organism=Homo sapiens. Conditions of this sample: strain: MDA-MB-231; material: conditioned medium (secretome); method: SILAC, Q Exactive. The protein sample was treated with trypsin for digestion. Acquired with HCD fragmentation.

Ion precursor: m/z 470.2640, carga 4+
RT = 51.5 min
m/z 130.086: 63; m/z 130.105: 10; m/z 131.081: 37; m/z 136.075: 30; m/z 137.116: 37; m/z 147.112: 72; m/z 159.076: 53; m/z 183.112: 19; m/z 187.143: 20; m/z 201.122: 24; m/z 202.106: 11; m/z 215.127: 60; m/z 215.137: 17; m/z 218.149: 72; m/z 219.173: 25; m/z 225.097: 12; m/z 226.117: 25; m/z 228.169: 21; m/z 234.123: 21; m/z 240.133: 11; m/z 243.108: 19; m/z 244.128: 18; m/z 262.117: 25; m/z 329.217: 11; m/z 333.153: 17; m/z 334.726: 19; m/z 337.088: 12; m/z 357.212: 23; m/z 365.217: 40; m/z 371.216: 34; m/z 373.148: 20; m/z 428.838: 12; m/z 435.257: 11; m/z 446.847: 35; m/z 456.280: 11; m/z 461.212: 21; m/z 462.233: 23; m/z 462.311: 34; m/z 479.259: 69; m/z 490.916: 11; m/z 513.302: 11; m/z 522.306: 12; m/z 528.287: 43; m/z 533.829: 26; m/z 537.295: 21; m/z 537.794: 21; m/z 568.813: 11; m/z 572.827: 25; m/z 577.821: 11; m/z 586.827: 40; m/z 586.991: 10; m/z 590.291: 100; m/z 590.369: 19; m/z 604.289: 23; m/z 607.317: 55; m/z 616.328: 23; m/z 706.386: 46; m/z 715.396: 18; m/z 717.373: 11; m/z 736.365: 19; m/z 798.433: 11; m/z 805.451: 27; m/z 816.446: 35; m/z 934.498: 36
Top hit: TGTDKTLVKEVVQNFAK
ID confidence: secure
Other contenders: none in contention
Modified residues: none; Molecular formula: C83H140N22O27; Monoisotopic mass: 1877.0258 Da; Mass error: +0.6 ppm; Bond coverage: 12 of 16; From protein: Coactosin-like protein (COTL1, Q14019); Location: 94-110; Organism: Homo sapiens; Measured neutral mass: 1877.027 Da
Annotation: 130.086: y1-NH3, 131.081: a2, 147.112: y1, 159.076: b2, 183.112: y3^2, 187.143: internal-TL-CO, 201.122: y2-NH3, 215.137: internal-TL, 218.149: y2, 228.169: internal-VK, 234.123: internal-NF-CO, 240.133: y4^2, 243.108: internal-QN, 244.128: internal-DK, 262.117: internal-NF, 333.153: internal-NFA, 357.212: internal-VKE, 365.217: y3, 456.280: internal-VKEV, 461.212: internal-QNFA, 462.233: y4-NH3, 479.259: y4, 528.287: b10-H2O^2, 537.295: b10^2, 537.794: b10^2 M+1, 577.821: b11-H2O^2, 586.827: b11^2, 590.291: y5-NH3, 604.289: b6, 607.317: y5, 706.386: y6, 717.373: b7, 798.433: b8-H2O, 805.451: y7, 816.446: b8, 934.498: y8